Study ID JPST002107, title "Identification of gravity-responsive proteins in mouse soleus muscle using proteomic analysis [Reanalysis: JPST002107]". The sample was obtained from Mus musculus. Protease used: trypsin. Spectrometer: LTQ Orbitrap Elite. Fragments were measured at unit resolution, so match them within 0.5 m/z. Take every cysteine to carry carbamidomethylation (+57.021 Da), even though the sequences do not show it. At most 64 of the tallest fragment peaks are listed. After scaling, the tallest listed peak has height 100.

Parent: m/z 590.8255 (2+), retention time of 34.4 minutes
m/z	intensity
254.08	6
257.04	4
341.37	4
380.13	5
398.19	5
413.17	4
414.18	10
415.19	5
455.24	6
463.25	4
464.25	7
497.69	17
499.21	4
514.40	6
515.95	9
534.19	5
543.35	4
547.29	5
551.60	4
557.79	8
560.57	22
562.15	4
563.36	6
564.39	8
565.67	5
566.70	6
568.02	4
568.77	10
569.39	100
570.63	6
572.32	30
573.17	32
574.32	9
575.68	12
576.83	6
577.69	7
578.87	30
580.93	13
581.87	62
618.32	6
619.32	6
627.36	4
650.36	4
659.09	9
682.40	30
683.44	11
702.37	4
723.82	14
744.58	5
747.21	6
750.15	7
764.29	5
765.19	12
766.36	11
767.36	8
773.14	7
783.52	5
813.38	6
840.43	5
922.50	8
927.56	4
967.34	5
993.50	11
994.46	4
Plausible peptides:
1. [Carbamyl]-PLSGTPAPNKR - fairly high
Modifications: carbamylation on the N-terminus
Molecular formula: C50H85N17O16
Precursor mass error: +0.4 ppm
Matched intensity: 22%
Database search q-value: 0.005
Protein: Myozenin-1 (Myoz1, Q9JK37)
Position in protein: 2-12
Precursor neutral mass: 1179.636 Da
Explained peaks: 254.08 (b2+); 341.37 (b3+); 380.13 (b4-H2O+); 398.19 (b4+); 499.21 (b5+); 514.40 (y4+); 581.87 (prec-H2O++); 682.40 (y6+); 683.44 (y6+ 13C); 764.29 (b8+); 783.52 (y7+); 840.43 (y8+); 927.56 (y9+)